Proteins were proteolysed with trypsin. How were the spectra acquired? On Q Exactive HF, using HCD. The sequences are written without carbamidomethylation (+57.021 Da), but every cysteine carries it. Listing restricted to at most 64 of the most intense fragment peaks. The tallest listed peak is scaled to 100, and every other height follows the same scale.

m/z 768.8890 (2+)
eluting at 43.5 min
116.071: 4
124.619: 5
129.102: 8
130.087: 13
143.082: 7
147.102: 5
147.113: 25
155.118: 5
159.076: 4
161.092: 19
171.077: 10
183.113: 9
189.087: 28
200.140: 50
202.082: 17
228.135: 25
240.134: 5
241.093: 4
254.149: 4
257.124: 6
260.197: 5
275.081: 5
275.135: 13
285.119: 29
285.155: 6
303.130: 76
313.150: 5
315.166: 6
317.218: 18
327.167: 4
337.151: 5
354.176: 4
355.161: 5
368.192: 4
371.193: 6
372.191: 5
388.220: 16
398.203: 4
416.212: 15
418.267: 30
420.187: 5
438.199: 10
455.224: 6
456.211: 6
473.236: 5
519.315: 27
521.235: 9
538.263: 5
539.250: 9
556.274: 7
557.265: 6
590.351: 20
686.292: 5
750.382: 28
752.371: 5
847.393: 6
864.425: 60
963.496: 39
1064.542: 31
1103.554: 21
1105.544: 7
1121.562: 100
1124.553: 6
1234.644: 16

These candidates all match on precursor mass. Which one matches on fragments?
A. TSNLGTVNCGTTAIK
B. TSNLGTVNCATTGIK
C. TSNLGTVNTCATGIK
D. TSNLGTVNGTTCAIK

It's B: TSNLGTVNCATTGIK.

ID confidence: 99%
Peak annotations: 129.102 is y1-18, 130.087 is y1-17, 147.113 is y1, 159.076 is internal GT, 161.092 is a2, 171.077 is b2-18, 189.087 is b2, 200.140 is internal NL-28, 202.082 is internal SN, 228.135 is internal NL, 260.197 is y2, 275.081 is internal NC, 275.135 is a3, 285.119 is b3-18, 285.155 is internal NLG, 303.130 is b3, 315.166 is internal SNL, 317.218 is y3, 388.220 is a4, 398.203 is b4-18, 416.212 is b4, 418.267 is y4, 455.224 is b5-18, 456.211 is b5-17, 473.236 is b5, 519.315 is y5, 556.274 is b6-18, 590.351 is y6, 750.382 is y7, 847.393 is y8-17, 864.425 is y8, 963.496 is y9, 1064.542 is y10, 1103.554 is y11-18, 1121.562 is y11, 1234.644 is y12